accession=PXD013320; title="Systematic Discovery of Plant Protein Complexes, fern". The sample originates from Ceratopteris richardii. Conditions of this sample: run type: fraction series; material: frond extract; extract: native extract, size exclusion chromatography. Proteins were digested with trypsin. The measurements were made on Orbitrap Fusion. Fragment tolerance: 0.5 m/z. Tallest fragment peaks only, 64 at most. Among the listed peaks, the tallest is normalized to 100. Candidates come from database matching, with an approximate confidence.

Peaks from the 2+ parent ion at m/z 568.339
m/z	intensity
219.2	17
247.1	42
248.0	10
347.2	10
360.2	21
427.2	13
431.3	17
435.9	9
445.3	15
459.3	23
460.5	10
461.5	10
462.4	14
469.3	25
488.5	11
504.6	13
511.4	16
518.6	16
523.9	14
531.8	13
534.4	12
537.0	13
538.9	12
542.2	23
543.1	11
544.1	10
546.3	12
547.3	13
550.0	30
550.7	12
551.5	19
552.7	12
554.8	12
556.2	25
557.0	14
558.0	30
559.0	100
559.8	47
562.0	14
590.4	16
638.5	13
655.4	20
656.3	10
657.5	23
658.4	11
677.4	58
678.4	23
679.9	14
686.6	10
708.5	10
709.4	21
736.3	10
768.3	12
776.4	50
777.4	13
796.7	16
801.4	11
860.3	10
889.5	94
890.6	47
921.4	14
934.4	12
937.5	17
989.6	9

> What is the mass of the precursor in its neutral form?
The value is 1134.663 Da, the product of (m/z − 1.00728) and 2.

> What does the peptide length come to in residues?
It has 11 residues.

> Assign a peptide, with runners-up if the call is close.
1. FVLVSSVGVTK | very high

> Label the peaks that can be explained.
  219.2 a_2
  247.1 b_2
  347.2 y_3
  360.2 b_3
  431.3 a_4
  445.3 y_9(2+)
  459.3 b_4
  546.3 b_5
  559.0 precursor-18(2+)
  590.4 y_6
  677.4 y_7
  678.4 y_7+i
  776.4 y_8
  777.4 y_8+i
  889.5 y_9
  890.6 y_9+i
  989.6 b_10